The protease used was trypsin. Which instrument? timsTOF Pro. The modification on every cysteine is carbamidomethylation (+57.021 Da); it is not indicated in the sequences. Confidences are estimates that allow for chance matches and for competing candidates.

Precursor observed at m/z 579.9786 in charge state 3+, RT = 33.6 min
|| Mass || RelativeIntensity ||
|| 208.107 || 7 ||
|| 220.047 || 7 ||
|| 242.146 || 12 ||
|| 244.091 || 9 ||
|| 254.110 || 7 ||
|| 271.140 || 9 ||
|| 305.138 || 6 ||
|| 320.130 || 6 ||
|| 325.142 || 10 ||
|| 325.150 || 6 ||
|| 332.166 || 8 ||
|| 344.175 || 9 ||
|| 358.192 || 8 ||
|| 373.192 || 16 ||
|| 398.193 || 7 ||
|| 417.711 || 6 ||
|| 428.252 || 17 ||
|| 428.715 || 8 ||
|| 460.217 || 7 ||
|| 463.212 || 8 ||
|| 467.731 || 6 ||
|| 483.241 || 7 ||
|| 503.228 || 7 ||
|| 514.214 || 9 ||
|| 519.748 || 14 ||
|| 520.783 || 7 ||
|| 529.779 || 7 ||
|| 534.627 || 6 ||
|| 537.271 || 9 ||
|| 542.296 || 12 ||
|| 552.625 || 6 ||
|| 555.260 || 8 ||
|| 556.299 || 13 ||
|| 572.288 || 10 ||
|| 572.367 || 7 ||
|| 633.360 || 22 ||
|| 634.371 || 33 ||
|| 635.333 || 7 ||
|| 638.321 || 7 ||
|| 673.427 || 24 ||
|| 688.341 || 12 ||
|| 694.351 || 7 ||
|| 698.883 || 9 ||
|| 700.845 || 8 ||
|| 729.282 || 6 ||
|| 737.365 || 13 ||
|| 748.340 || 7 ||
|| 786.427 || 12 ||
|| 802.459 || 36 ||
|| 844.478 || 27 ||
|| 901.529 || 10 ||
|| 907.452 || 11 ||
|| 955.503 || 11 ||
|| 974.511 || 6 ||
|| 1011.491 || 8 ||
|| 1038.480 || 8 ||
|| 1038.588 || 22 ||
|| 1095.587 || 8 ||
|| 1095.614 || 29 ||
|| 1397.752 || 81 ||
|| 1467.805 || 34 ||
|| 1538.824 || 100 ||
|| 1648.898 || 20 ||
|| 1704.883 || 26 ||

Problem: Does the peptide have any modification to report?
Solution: Yes, it is modified: deamidation on Q11.

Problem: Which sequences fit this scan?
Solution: AQAAMGIGHVQ[+0.9840]TAAAVLK [confident]

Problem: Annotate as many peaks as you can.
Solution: 242.146 (internal-AAV), 254.110 (b3-17), 271.140 (b3), 325.150 (b4-17), 460.217 (b10-17(2+)), 556.299 (y17(3+)), 572.367 (y6), 633.360 (y13(2+)), 673.427 (y7), 698.883 (y14(2+)), 802.459 (y8), 901.529 (y9), 1038.588 (y10), 1095.614 (y11), 1467.805 (y15), 1538.824 (y16), 1648.898 (y17-18)